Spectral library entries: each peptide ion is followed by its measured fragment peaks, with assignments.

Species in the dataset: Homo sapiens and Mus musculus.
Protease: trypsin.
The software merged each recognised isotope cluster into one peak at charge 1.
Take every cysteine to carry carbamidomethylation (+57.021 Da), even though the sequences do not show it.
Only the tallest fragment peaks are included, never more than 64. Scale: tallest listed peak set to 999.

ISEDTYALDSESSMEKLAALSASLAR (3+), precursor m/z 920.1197
101.07(94)
102.05(54) E immonium
120.08(118)
129.10(114)
136.08(98) Y immonium
159.09(71)
173.13(107) a2
175.12(80) y1
183.11(57) b2-H2O
201.12(156) b2
217.08(56) internal SE
272.17(114)
273.12(68)
312.16(85) b3-H2O
332.11(51) internal SED
343.21(57)
344.15(110)
349.15(119)
358.21(400)
397.21(70)
433.16(55) internal SEDT
444.25(58)
445.19(51) b4
472.21(156)
504.25(52)
510.29(56)
518.26(54)
604.34(74) y6
617.33(88)
691.36(120)
717.42(59) y7
746.41(58)
780.39(54)
788.45(73) y8
829.44(116)
833.44(80)
859.49(121) y9
918.45(74)
980.49(62)
1048.52(126)
1093.53(76)
1108.55(85)
1119.55(124)
1190.59(53)
1222.68(473)
1224.66(65)
1239.57(99)
1281.09(52)
1381.69(236)
1750.88(224) y17
1838.94(353)
1843.94(147)
1865.92(512) y18
1979.00(520) y19
2050.04(999) y20
2213.11(610) y21
2234.26(83)
2314.16(216) y22
2429.20(231) y23
2430.16(158)
2558.21(266) y24
2645.25(471) y25
2647.22(106)
3048.63(67)
Estimated probability: 0.99